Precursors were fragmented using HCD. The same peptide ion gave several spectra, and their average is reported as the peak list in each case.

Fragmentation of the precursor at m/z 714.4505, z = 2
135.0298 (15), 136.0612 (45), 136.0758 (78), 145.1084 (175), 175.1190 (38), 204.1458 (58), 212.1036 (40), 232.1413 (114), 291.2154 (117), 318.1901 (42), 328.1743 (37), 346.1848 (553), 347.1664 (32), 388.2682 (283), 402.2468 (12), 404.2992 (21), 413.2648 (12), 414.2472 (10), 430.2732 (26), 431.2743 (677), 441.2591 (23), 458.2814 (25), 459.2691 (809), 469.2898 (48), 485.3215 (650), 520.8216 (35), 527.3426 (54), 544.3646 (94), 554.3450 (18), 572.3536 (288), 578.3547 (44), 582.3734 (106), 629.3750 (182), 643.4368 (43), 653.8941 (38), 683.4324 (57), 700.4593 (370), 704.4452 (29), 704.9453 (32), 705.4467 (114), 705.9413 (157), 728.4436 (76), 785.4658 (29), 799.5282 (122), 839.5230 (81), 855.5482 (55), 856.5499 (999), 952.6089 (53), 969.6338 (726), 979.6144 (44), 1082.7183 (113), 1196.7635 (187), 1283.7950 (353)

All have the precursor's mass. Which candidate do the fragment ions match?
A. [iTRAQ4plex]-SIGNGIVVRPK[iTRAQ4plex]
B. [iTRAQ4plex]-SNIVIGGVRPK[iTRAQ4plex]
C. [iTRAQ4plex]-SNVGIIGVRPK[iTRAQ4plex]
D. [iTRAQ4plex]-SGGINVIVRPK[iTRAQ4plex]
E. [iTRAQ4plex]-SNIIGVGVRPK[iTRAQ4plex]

E.

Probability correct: 99%
Peaks accounted for:
145.11: tag ion
204.15: a1
232.14: b1
291.22: y1
318.19: a2
328.17: b2-H2O
346.18: b2
388.27: y2
431.27: a3
441.26: b3-H2O
459.27: b3
485.32: y8²⁺
520.82: b9²⁺
527.34: y3-NH3
544.36: y3
554.35: b4-H2O
572.35: b4
629.38: b5
643.44: y4
683.43: y5-NH3
700.46: y5
705.45: parent-H2O²⁺
705.94: parent-NH3²⁺
728.44: b6
785.47: b7
799.53: y6
839.52: y7-NH3
856.55: y7
952.61: y8-NH3
969.63: y8
1082.72: y9
1196.76: y10